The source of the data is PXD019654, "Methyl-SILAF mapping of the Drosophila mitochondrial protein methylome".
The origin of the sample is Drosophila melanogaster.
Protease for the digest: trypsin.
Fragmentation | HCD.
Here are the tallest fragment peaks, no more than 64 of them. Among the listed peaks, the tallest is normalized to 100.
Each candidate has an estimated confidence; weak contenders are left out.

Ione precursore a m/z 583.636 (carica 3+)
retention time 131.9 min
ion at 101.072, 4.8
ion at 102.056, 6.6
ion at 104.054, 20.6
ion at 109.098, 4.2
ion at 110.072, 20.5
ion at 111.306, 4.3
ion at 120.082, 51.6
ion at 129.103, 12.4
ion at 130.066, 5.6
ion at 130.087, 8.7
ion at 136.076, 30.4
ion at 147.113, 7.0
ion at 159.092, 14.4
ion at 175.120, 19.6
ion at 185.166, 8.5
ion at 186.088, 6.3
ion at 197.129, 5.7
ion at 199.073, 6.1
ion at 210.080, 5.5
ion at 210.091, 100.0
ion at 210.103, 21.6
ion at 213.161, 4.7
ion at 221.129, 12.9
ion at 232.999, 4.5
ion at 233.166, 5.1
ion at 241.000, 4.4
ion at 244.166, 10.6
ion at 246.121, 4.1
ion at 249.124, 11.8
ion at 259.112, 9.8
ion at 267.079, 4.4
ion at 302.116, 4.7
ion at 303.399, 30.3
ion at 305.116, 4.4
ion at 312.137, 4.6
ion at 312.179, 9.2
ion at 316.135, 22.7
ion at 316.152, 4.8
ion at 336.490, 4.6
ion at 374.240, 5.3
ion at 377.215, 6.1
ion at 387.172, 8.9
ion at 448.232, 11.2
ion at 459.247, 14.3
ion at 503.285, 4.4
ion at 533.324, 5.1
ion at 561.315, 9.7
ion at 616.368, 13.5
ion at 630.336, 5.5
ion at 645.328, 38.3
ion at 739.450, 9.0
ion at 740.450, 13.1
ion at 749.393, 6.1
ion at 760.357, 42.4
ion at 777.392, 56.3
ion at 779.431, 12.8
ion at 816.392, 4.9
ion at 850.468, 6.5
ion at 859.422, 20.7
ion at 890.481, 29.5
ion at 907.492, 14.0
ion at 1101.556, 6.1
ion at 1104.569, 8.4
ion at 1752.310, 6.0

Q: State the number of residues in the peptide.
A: 13 residues long.

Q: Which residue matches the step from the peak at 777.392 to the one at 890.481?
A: Observed difference: 113.089. Matching residue: leucine or isoleucine (L/I). Residue mass: 113.084.

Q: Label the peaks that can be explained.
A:
* 175.120 = y1
* 312.179 = y2
* 459.247 = y3
* 645.328 = y4
* 760.357 = y5
* 859.422 = y6
* 1101.556 = y8
* 448.232 = b3
* 561.315 = b4
* 777.392 = b6
* 890.481 = b7
* 1104.569 = b9
* 630.336 = b5-H2O
* 533.324 = a4
* 749.393 = a6
* 185.166 = int(LV-CO)
* 213.161 = int(LV)
* 302.116 = int(DW)
* 101.072 = immonium Q
* 102.056 = immonium E
* 110.072 = immonium H
* 120.082 = immonium F
* 136.076 = immonium Y
* 159.092 = immonium W

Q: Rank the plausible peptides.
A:
  RYQLSELVDWFHR: almost certain, 99%

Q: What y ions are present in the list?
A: y1, y2, y3, y4, y5, y6 and y8.

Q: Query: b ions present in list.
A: b3, b4, b6, b7 and b9.

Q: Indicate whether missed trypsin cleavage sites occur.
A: Count: 1. Location: after R1.

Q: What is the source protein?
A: NADH dehydrogenase [ubiquinone] 1 alpha subcomplex subunit 9, mitochondrial (CG6020-RA, A0A024E3A5), residues 289 to 301; number of other genes with the same peptide: 2.